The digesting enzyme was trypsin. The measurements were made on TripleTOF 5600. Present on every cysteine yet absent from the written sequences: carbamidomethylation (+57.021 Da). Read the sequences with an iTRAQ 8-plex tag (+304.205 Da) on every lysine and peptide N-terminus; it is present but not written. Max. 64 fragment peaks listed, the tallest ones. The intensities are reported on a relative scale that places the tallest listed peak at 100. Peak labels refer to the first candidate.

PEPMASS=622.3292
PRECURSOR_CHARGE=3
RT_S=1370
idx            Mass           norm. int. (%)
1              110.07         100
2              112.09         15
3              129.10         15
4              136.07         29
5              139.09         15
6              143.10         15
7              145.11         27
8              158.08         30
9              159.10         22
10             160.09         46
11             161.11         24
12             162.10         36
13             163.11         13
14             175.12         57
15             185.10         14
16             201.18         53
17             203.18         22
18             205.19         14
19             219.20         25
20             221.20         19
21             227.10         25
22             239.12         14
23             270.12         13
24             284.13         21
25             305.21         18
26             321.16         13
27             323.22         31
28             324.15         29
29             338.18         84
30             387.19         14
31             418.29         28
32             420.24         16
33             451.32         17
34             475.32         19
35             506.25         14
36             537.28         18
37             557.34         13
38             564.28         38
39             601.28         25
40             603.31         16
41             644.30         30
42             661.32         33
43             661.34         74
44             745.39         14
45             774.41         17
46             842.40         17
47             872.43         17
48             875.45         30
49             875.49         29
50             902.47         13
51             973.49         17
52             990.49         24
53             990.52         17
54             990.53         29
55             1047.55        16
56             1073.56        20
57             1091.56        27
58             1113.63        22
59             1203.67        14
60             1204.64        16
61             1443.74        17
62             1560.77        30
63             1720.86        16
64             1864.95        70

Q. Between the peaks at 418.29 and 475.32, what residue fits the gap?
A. The distance between the peaks is 57.03, which fits the residue mass of glycine (G), 57.02.

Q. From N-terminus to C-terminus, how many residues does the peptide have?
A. 13 residues in total.

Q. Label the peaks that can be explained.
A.
- Imm-R-NH3, 112.09
- Imm-Y, 136.07
- y1, 175.12
- whole tag, 305.21
- y2-NH3, 321.16
- y2, 338.18
- b1, 418.29
- b2, 475.32
- b7-H2O^2, 537.28
- y4, 564.28
- y5-NH3, 644.30
- y5, 661.34
- y6, 774.41
- y7, 875.45
- b5, 875.49
- b6-NH3, 973.49
- y8, 990.49
- b6, 990.52
- b7-H2O, 1073.56
- b7, 1091.56
- b8, 1204.64

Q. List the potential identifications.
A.
  LGERDDTIPPEYR | 99%

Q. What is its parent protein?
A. Calpastatin (CAST, A0ABI7WUM1), residues 692 to 704.